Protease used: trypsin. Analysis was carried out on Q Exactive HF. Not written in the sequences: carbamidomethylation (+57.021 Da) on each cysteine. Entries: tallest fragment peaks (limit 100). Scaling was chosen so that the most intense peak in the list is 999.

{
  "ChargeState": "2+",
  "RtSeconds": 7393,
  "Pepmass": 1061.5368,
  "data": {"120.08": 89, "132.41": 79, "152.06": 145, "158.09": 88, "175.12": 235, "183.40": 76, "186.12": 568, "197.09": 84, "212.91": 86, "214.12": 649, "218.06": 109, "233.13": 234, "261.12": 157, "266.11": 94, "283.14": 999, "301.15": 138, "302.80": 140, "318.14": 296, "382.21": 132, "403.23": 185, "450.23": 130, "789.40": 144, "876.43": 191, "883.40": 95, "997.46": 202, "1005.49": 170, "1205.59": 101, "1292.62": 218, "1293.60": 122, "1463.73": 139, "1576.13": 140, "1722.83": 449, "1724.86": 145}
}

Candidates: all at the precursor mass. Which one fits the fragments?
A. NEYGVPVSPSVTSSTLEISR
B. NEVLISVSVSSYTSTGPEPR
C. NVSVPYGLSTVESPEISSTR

(C)

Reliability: 0.99
Peak annotations:
175.12 → y1
450.23 → y4
789.40 → y7
876.43 → y8
1005.49 → y9
1205.59 → y11
1292.62 → y12
1722.83 → y16
214.12 → b2
301.15 → b3
158.09 → y1-17
197.09 → b2-17
283.14 → b3-18
382.21 → b4-18
186.12 → a2
233.13 → internal PY-28
261.12 → internal PY
318.14 → internal PYG